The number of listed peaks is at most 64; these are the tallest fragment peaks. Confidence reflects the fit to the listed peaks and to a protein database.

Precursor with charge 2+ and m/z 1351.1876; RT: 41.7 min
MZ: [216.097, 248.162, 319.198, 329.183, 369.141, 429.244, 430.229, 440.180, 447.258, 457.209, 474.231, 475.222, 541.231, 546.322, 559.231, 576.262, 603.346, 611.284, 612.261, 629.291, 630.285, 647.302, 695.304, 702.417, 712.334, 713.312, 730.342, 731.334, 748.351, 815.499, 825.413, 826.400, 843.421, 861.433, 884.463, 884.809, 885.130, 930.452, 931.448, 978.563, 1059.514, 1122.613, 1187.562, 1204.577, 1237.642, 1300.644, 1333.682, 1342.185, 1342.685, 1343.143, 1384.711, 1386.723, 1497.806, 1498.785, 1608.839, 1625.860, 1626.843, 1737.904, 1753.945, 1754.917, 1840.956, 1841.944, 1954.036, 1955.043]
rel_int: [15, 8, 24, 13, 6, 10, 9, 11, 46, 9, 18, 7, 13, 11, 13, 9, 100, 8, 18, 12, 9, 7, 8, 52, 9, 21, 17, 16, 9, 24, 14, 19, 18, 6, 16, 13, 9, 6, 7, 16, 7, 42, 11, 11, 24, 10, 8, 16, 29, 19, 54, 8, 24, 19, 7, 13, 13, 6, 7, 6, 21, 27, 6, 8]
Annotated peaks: 248.162 -> y2; 319.198 -> y3; 447.258 -> y4; 546.322 -> y5; 603.346 -> y6; 702.417 -> y7; 815.499 -> y8; 978.563 -> y9; 1122.613 -> y11; 1237.642 -> y12; 1384.711 -> y13; 1497.806 -> y14; 1625.860 -> y15; 1840.956 -> y17; 1954.036 -> y18; 216.097 -> b2; 475.222 -> b5; 576.262 -> b6; 647.302 -> b7; 748.351 -> b8; 861.433 -> b9; 1204.577 -> b12; 429.244 -> y4-18; 430.229 -> y4-17; 1608.839 -> y15-17; 457.209 -> b5-18; 559.231 -> b6-17; 629.291 -> b7-18; 730.342 -> b8-18; 731.334 -> b8-17; 843.421 -> b9-18; 930.452 -> b10-18; 931.448 -> b10-17; 1059.514 -> b11-17; 1187.562 -> b12-17; 1300.644 -> b13-17; 1342.185 -> parent-18^2; 1342.685 -> parent-17^2; 329.183 -> int LSQ; 1841.944 -> y17 isotope; 1955.043 -> y18 isotope
ID: QSTSATATLSQQIFDGSYIVGVQATK
Match probability: 0.99
PTMs: none; Calculated monoisotopic mass: 2700.3606 Da; Organism: Cellulophaga lytica; Measured neutral mass: 2700.361 Da

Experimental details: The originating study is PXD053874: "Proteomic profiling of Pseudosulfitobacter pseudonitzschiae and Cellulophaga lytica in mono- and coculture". Species listed for the study: Cellulophaga lytica and Pseudosulfitobacter pseudonitzschiae. Recorded for this sample: material: cells from agar colonies; medium: RMAR agar (1.2% agar). Cleaved with trypsin. Data were collected with HCD fragmentation on Orbitrap Exploris 480.